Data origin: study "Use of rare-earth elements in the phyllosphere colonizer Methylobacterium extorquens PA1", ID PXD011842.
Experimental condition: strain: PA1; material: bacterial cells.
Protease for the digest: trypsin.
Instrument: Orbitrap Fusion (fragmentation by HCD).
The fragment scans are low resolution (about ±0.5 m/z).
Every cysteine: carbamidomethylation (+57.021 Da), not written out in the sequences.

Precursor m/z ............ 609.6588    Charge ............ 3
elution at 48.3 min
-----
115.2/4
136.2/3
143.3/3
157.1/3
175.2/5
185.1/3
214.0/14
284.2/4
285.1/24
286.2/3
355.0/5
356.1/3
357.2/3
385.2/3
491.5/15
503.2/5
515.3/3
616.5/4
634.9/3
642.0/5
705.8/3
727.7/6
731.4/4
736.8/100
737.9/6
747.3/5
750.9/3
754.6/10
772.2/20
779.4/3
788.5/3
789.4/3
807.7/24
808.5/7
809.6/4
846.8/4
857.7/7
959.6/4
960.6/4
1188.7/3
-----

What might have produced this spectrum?
[Carbamyl]-AVAAPGETKIDDELAKR [0.85]

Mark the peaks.
y1: 175.2
y5: 616.5
y6: 731.4
y8: 959.6
y10: 1188.7
y13²⁺: 736.8
y14²⁺: 772.2
y15²⁺: 807.7
b1: 115.2
b2: 214.0
b3: 285.1
b10²⁺ or y13³⁺: 491.5

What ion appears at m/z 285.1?
Peak at m/z 285.1, assigned b3: the first 3 residues (AVA), charge 1+.

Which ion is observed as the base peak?
m/z 736.8 is due to y13²⁺, that is, the last 13 residues (PGETKIDDELAKR), charge 2+.